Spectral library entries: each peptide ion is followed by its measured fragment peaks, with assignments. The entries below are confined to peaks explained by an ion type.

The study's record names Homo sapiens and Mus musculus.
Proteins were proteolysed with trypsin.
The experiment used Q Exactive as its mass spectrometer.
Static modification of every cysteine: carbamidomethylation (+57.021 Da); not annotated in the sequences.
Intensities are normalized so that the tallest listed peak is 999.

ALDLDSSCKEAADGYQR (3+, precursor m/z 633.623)
133.042 48 imm(C(cam))
136.075 40 imm(Y)
157.133 999 a2
175.118 101 y1
185.128 430 b2
201.123 176 internal LD-CO
229.117 168 internal LD
248.069 36 internal SC
286.150 27 y2-NH3
289.133 66 internal CK
300.154 410 b3
303.176 44 y2
344.144 69 internal DLD
466.240 31 y3
519.255 38 y9^2
523.261 430 y4
599.265 82 y10^2
638.287 215 y5
642.783 85 y11^2
677.293 33 y12-H2O^2
686.299 297 y12^2
709.324 263 y6
735.302 51 y13-NH3^2
743.812 319 y13^2
780.362 279 y7
791.349 33 y14-H2O^2
800.354 269 y14^2
848.863 107 y15-H2O^2
849.359 137 y15-NH3^2
857.868 780 y15^2
891.390 46 y8-H2O
909.404 289 y8
914.407 40 y16^2
1037.498 120 y9
1197.524 65 y10
1284.569 39 y11
Assignment confidence: near certain, 99%

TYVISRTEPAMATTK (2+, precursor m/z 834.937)
129.102 999 y1-H2O
130.086 286 y1-NH3
136.076 250 imm(Y)
147.113 533 y1
237.123 308 a2
248.161 512 y2
265.118 536 b2
349.209 378 y3
364.187 231 b3
420.248 264 y4
719.375 277 y7
825.922 509 parent-H2O^2
950.495 397 b8
1118.578 352 b10
1249.639 229 b11
1320.666 371 b12
1421.700 341 b13
Assignment confidence: near certain, 99%